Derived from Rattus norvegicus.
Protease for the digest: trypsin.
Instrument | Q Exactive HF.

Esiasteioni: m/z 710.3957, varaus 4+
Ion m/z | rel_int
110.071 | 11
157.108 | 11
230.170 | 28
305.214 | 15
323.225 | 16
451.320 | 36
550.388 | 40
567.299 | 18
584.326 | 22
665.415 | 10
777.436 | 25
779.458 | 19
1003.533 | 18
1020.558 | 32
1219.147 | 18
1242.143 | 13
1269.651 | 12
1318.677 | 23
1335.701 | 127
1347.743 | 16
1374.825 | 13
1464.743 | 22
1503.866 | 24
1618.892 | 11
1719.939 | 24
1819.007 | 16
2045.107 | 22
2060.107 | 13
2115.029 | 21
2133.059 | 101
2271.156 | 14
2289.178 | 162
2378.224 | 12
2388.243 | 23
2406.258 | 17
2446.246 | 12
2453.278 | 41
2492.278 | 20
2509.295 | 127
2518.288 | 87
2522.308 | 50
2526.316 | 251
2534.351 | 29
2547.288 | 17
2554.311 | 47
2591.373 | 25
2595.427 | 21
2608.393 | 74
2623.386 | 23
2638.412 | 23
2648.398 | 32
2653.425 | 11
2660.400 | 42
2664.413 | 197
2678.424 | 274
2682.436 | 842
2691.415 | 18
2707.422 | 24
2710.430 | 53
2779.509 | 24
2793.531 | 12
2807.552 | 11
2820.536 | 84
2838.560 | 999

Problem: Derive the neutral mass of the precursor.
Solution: 2837.554 Da, the result of (m/z minus 1.00728) times 4.

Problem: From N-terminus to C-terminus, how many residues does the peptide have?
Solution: 19 amino acid residues.

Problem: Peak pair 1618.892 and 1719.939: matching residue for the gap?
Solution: Measured gap 101.047 versus residue mass 101.048: a match to threonine (T).

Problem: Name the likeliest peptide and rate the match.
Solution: RSPSRPLPEVTDEYK(+304.21)NDVK(+304.21) - secure

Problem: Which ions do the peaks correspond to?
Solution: 305.21 is cleaved tag, 451.32 is y1, 550.39 is y2, 567.30 is b5-NH3, 584.33 is b5, 665.42 is y3, 777.44 is b7-NH3, 779.46 is y4, 1003.53 is b9-NH3, 1020.56 is b9, 1318.68 is b12-NH3, 1335.70 is b12, 1374.83 is y6, 1464.74 is b13, 1503.87 is y7, 1618.89 is y8, 1719.94 is y9, 1819.01 is y10, 2045.11 is y12, 2060.11 is b15, 2271.16 is b17-H2O, 2289.18 is b17, 2388.24 is b18, 2595.43 is y17, 2682.44 is y18, 2838.56 is precursor